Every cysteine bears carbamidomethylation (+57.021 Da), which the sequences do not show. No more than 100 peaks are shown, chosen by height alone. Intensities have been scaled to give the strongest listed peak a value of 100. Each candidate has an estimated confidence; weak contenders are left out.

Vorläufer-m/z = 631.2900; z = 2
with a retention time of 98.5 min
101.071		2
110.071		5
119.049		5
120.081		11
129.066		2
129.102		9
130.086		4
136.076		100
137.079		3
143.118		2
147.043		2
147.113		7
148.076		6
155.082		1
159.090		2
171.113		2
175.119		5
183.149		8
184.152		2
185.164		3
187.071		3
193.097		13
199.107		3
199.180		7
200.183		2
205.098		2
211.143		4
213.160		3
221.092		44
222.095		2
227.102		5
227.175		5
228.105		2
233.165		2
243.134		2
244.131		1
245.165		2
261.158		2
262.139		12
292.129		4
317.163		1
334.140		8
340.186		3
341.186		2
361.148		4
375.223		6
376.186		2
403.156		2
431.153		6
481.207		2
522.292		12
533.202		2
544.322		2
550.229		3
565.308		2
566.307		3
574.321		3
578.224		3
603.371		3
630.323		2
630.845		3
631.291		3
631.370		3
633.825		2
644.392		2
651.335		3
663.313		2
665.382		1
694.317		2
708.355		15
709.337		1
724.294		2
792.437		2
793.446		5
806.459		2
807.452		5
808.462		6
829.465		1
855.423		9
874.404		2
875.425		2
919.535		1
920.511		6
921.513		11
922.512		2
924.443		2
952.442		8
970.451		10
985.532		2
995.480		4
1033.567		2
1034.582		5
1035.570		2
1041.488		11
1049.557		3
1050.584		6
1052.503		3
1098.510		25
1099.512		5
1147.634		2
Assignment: YGAS(+27.99)FGEFIDK
How sure: probable, 90%
Formula: C59H80N12O19
Precursor mass error: -0.7 ppm
Cleavages seen: 10 of 10
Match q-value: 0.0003
Source protein: ATP synthase peripheral stalk subunit b, mitochondrial (Atp5pb, Q9CQQ7)
Location: 116-126
Order not shown by the fragments: none
Fragment assignments:
147.11 y1
262.14 y2
375.22 y3
522.29 y4
651.34 y5
708.36 y6
855.42 y7
970.45 y8
1041.49 y9
1098.51 y10
221.09 b2
292.13 b3
129.10 y1-H2O
130.09 y1-NH3
244.13 y2-H2O
317.16 y5-H2O^2
952.44 y8-H2O
193.10 a2
631.29 prec^2
101.07 int(GA-CO)
129.07 int(GA)
187.07 int(AS(+27.99))
205.10 int(FG)
233.17 int(FI-CO)
261.16 int(FI)
334.14 int(AS(+27.99)F)
376.19 int(FID)
481.21 int(FGEF)
120.08 immonium F
136.08 immonium Y
137.08 immonium Y+i
222.10 b2+i
1099.51 y10+i

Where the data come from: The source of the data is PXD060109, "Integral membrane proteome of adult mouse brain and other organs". Organism(s): Mus musculus. Conditions of this sample: genotype: wild type; material: heart; extract: integral membrane fraction (carbonate-extracted); time: adult. The digesting enzyme was trypsin.